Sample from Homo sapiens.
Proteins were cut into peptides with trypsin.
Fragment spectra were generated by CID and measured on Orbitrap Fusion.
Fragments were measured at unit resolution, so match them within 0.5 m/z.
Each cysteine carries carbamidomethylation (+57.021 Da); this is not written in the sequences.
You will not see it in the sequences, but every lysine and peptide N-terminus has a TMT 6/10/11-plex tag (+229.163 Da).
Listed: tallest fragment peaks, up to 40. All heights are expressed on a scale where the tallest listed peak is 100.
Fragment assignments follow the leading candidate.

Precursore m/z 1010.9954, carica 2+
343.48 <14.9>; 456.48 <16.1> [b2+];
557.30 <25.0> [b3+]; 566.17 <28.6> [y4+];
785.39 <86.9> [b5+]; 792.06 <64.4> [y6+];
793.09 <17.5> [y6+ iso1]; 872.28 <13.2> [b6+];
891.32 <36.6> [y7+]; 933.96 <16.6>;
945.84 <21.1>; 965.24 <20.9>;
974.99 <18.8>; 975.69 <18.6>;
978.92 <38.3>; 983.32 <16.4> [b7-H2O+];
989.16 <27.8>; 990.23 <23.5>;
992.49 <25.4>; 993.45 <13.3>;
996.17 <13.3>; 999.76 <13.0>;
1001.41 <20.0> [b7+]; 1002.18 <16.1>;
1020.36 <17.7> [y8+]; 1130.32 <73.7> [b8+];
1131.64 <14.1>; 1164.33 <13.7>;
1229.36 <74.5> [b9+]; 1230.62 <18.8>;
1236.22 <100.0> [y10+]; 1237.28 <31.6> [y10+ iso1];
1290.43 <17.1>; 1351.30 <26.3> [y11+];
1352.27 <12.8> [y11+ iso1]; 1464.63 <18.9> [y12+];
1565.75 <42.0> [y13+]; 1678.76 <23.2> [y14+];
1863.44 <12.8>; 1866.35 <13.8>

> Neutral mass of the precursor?
A neutral mass of 2019.976 Da follows from (m/z − 1.00728) × 2.

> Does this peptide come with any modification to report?
No modification to report.

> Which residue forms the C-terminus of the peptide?
Arginine, R.

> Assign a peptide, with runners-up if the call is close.
LLTLDSEEVPEACCR (99%)

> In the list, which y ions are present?
y4, y6, y7, y8, y10, y11, y12, y13 and y14.

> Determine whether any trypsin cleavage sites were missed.
None.

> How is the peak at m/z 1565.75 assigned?
It is y13+ at m/z 1565.75: the last 13 residues (TLDSEEVPEACCR), charge 1+.